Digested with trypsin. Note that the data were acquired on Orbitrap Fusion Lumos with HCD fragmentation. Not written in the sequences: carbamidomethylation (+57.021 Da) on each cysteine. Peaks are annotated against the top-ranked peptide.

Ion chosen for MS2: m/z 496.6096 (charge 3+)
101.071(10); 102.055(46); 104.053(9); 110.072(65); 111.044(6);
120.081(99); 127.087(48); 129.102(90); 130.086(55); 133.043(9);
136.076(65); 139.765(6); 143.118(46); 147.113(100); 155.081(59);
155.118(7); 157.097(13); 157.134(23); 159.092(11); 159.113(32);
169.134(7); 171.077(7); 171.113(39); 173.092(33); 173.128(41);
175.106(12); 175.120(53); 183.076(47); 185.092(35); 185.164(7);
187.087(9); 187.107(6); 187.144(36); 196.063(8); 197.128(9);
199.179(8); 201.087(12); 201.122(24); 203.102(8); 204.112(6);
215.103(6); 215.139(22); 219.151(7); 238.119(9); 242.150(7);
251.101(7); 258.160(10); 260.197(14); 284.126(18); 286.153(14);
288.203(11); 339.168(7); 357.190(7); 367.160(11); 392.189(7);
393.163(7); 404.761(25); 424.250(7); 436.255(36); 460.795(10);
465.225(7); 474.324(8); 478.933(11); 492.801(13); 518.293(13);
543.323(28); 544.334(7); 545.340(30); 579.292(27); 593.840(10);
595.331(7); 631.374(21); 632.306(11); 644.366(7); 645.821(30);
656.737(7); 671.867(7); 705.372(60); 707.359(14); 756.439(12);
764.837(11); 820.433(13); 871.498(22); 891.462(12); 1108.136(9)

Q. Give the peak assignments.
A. a1 = 102.06; Imm-M = 104.05; Imm-H = 110.07; y1-H2O = 129.10; y1-NH3 = 130.09; y1 = 147.11; a2 = 173.09; b2-H2O = 183.08; y3 2+ = 187.14; b2 = 201.09; y2 = 260.20; b3-H2O = 284.13; y7 2+ = 436.26; y4 = 474.32; y8 2+ = 492.80; y9 2+ = 543.32; y10 2+ = 593.84; y11 2+ = 644.37; y7 = 871.50

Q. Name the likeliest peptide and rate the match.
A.
1. EATTTLHM[+15.9949]LTLLK 0.99

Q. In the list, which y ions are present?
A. y1, y2, y3, y4, y7, y8, y9, y10 and y11.

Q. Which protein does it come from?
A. RRP12-like protein (Rrp12, Q6P5B0), residues 301 to 313.